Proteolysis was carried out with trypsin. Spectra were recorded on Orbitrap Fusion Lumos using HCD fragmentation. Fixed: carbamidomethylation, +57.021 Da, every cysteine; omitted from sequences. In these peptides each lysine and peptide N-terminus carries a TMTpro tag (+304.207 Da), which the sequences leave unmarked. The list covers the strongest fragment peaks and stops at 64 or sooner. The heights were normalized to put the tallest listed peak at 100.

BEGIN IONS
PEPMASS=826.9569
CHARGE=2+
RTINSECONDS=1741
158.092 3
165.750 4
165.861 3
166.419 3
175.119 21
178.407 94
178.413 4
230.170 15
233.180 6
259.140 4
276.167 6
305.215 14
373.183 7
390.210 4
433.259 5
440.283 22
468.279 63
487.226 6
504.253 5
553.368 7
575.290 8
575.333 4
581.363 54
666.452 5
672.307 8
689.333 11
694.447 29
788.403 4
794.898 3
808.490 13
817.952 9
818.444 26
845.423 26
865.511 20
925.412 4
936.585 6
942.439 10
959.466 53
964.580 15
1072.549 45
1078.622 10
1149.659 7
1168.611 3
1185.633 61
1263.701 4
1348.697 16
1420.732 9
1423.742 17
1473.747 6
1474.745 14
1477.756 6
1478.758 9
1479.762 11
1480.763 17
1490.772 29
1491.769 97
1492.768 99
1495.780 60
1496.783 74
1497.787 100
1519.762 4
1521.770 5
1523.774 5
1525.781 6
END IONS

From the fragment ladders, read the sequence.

Since the precursor at m/z 826.9569 has charge 2+, its neutral mass is 1651.899 Da.

Starting from water plus a proton (19.018), the y series reads from the C-terminus:
y1 175.119: +156.101 = R
y2 276.167: +101.048 = T
y3 390.210: +114.043 = N
y4 504.253: +114.043 = N
y5 575.290: +71.037 = A
y6 689.333: +114.043 = N
y7 788.403: +99.070 = V
y8 845.423: +57.020 = G
y9 959.466: +114.043 = N
y10 1072.549: +113.083 = L/I
y11 1185.633: +113.084 = L/I
Subtract the last y ion from the whole peptide (MH+): 467.27 = Y with the terminal +304.21

b series | from N-terminus | start H+ (1.007):
b1 468.279: +467.272 = Y with the terminal +304.21
b2 581.363: +113.084 = L/I
b3 694.447: +113.084 = L/I
b4 808.490: +114.043 = N
b5 865.511: +57.021 = G
b6 964.580: +99.069 = V
b7 1078.622: +114.042 = N
b8 1149.659: +71.037 = A
b9 1263.701: +114.042 = N
Gap between the last b ion and the whole peptide (MH+, less water): 371.19 = unidentified residues

For the matched peptide, YLINGVNANNTR, the calculated mass is 1651.897 Da. Note that the steps do not separate L from I.

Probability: 99%
Fragment ions: y1-17 158.092 | y1 175.119 | y2-17 259.140 | y2 276.167 | intact tag 305.215 | y3-17 373.183 | y3 390.210 | a1 440.283 | b1 468.279 | y4-17 487.226 | y4 504.253 | a2 553.368 | y5 575.290 | b2 581.363 | a3 666.452 | y6-17 672.307 | y6 689.333 | b3 694.447 | y7 788.403 | b4 808.490 | parent-18^2+ 817.952 | parent-17^2+ 818.444 | y8 845.423 | b5 865.511 | a6 936.585 | y9-17 942.439 | y9 959.466 | b6 964.580 | y10 1072.549 | b7 1078.622 | b8 1149.659 | y11-17 1168.611 | y11 1185.633 | b9 1263.701